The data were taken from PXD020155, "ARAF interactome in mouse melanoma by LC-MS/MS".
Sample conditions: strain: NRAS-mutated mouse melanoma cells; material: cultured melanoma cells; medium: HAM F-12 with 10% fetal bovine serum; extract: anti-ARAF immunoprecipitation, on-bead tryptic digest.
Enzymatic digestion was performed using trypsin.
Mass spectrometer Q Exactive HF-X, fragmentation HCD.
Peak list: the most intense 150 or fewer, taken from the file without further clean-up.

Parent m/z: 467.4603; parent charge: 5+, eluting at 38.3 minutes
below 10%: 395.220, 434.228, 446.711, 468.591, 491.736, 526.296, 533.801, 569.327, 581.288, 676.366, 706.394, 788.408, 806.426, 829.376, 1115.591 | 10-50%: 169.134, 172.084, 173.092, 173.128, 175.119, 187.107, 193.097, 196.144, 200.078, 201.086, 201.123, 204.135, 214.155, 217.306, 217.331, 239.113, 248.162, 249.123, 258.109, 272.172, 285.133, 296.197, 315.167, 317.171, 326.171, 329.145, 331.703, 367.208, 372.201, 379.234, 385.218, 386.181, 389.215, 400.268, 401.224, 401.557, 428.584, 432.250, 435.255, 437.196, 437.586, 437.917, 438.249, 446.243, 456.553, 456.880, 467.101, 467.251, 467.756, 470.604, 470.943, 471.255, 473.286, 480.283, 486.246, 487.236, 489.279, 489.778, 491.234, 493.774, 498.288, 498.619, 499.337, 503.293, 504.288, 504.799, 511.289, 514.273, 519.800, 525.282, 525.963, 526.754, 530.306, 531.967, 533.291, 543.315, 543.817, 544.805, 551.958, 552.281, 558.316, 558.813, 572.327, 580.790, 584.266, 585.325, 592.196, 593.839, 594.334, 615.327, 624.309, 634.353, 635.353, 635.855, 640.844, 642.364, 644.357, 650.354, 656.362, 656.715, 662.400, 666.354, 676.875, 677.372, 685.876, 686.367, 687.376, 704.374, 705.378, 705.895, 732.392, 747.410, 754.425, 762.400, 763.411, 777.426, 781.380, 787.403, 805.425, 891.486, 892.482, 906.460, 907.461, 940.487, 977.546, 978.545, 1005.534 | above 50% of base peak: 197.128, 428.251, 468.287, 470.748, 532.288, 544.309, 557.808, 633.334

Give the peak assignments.
ion	m/z
y2 +TK	248.162
y3 +H	385.218
y4 +F	532.288
y5 +T	633.334
y5^2+	317.171
y6 +A	704.374
y7 +T	805.425
y8 +T	906.460
y9 +V	1005.534
y11^3+ +PV	401.224
b9^2+	498.288
b18^3+	650.354
y3-H2O	367.208
y4-H2O	514.273
y5-H2O	615.327
y6-H2O	686.367
y7-H2O	787.403
b3-NH3	326.171
b9-H2O	977.546
b9-NH3	978.545
b9-H2O^2+	489.279
b10-NH3	1115.591
b10-H2O^2+	557.808
b12-NH3^2+	656.362
b13-NH3^2+	705.895
a2	214.155
internal-PVV	296.197
internal-NTR	372.201
internal-TFH	386.181
internal-PVVTTA	569.327
y11^3+ isotope	401.557
b9-H2O^2+ isotope	489.778
y4 isotope	533.291
y6 isotope	705.378
b13-NH3^2+ isotope	706.394
y7-H2O isotope	788.408
y7 isotope	806.426
y8 isotope	907.461

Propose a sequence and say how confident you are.
  QITNTRPLAHPVVTTATFHTK, probability 99%
Probable co-eluting peptide: NQGYYDYVKPR, 3+, precursor 468.23. Ions: y1 175.119, y2 272.172, y3 400.268, y4 499.337, y5 662.400, y6 777.426, y7 940.487